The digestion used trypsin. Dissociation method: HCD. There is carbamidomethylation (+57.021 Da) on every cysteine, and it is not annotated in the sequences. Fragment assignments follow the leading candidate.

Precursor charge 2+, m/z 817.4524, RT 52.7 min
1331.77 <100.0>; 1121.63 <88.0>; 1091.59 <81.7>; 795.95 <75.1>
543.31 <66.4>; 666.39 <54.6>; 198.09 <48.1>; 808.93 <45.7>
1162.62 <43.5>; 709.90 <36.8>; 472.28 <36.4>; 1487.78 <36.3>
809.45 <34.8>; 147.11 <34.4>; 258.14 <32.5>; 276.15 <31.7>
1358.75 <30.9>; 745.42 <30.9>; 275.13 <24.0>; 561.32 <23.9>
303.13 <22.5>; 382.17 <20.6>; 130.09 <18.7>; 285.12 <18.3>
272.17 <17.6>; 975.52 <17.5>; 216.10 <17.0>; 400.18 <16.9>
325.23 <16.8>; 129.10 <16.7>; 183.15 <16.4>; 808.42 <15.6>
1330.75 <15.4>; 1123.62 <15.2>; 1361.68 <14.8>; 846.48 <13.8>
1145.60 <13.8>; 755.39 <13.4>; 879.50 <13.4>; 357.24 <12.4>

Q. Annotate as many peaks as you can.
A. 129.10: y1-H2O | 130.09: y1-NH3 | 147.11: y1 | 198.09: b2-H2O | 216.10: b2 | 258.14: y2-H2O | 275.13: a3 | 276.15: y2 | 285.12: b3-H2O | 303.13: b3 | 382.17: b4-H2O | 400.18: b4 | 472.28: y4 | 543.31: y5 | 561.32: y10^2 | 666.39: y12^2 | 709.90: y13^2 | 745.42: y14^2 | 755.39: y7 | 808.93: parent-NH3^2 | 879.50: b8 | 1091.59: b10 | 1121.63: y10 | 1145.60: b11-NH3 | 1162.62: b11 | 1330.75: a13 | 1331.77: y12 | 1358.75: b13 | 1487.78: b14

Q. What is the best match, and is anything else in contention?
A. [Carbamyl]-TASPLPLRPDAPVEK
ID confidence: confident

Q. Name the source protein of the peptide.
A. Chromodomain-helicase-DNA-binding protein 8 (CHD8, Q9HCK8), residues 1993 to 2007.